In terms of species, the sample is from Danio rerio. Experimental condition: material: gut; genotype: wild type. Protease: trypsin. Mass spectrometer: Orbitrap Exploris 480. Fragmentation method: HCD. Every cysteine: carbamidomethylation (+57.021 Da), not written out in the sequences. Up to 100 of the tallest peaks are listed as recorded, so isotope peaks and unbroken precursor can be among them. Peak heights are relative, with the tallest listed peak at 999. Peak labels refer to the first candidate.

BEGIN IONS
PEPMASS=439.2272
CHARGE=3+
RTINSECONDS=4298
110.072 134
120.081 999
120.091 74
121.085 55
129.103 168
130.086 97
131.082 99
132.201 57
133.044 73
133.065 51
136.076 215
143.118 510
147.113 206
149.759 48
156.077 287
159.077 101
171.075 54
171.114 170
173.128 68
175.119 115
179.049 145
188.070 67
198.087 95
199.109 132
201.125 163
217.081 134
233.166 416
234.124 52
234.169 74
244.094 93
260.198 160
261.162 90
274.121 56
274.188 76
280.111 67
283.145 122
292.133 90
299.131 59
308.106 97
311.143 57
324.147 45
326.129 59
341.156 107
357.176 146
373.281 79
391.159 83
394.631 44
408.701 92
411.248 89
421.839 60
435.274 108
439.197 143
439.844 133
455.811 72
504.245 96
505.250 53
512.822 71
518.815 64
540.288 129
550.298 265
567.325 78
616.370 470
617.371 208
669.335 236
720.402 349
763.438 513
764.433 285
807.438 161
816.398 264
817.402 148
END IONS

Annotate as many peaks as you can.
175.119: y1 +R | 274.188: y2 +V | 411.248: y3 +H | 540.288: y4 +E | 669.335: y5 +E | 816.398: y6 +F | 408.701: y6^2 | 171.114: b2 +AV | 143.118: a2 | 110.072: immonium H | 120.081: immonium F | 121.085: immonium F isotope | 817.402: y6 isotope

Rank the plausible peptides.
AVTDLFEEHVR
How sure: almost certain

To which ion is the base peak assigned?
mz=120.081; ion=immonium F; description=the immonium ion of phenylalanine

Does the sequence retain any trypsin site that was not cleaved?
No, none.

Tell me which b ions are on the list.
b2.